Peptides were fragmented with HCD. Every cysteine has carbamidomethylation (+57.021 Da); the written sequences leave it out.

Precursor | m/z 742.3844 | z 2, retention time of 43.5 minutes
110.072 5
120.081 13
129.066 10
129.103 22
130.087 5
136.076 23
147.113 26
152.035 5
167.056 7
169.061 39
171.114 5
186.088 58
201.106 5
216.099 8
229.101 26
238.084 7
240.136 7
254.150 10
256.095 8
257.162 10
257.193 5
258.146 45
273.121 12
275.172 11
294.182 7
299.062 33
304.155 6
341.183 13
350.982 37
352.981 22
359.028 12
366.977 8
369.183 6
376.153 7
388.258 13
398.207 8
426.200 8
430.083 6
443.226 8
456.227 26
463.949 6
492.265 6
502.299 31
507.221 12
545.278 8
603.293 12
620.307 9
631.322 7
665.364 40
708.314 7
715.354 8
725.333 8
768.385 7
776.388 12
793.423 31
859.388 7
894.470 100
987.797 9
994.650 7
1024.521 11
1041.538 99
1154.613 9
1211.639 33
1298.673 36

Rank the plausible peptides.
GQSGLFTQYNIQK
Assignment confidence: confident, 99%

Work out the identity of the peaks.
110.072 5 n/a
120.081 13 Imm-F
129.066 10 n/a
129.103 22 y1-H2O
130.087 5 y1-NH3
136.076 23 Imm-Y
147.113 26 y1
152.035 5 n/a
167.056 7 n/a
169.061 39 b2-NH3
171.114 5 internal-GL
186.088 58 b2
201.106 5 n/a
216.099 8 internal-QS
229.101 26 n/a
238.084 7 n/a
240.136 7 n/a
254.150 10 n/a
256.095 8 b3-NH3
257.162 10 y2-H2O
257.193 5 n/a
258.146 45 y2-NH3
273.121 12 b3
275.172 11 y2
294.182 7 n/a
299.062 33 n/a
304.155 6 n/a
341.183 13 n/a
350.982 37 n/a
352.981 22 n/a
359.028 12 n/a
366.977 8 n/a
369.183 6 n/a
376.153 7 n/a
388.258 13 y3
398.207 8 n/a
426.200 8 b5-NH3
430.083 6 n/a
443.226 8 b5
456.227 26 n/a
463.949 6 n/a
492.265 6 n/a
502.299 31 y4
507.221 12 internal-TQYN
545.278 8 n/a
603.293 12 n/a
620.307 9 n/a
631.322 7 n/a
665.364 40 y5
708.314 7 n/a
715.354 8 n/a
725.333 8 n/a
768.385 7 n/a
776.388 12 y6-NH3
793.423 31 y6
859.388 7 n/a
894.470 100 y7
987.797 9 n/a
994.650 7 n/a
1024.521 11 y8-NH3
1041.538 99 y8
1154.613 9 y9
1211.639 33 y10
1298.673 36 y11

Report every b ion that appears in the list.
b2, b3 and b5.

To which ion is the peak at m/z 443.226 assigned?
m/z 443.226 = b5; the first 5 residues (GQSGL), charge 1+.